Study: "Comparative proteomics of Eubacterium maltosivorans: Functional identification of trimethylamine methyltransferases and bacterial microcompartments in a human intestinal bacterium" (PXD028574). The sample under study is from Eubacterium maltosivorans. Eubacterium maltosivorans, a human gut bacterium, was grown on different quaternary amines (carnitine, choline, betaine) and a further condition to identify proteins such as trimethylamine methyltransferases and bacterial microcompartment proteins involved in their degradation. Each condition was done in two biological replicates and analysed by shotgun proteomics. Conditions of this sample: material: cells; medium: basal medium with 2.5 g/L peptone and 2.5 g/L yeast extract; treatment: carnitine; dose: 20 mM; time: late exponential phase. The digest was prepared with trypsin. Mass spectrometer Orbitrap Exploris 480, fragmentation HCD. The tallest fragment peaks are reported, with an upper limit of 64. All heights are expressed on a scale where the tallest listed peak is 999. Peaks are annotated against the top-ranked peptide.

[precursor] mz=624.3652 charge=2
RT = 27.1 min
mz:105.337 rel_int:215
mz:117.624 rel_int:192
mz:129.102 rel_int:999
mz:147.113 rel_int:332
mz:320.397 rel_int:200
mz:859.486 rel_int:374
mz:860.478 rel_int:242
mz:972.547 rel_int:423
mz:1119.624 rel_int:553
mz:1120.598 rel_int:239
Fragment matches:
129.102 y1-H2O
147.113 y1
859.486 y7
972.547 y8
1119.624 y9
Matches:
1. KFILDEEIIK [high, 90%]
Molecular formula: C59H98N12O17 | Theoretical neutral mass: 1246.7173 Da | Mass error: -1.2 ppm | Explained intensity: 71% | Cleavages seen: 4 of 9 | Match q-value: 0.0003 | Protein's organism: Eubacterium maltosivorans | Neutral mass: 1246.716 Da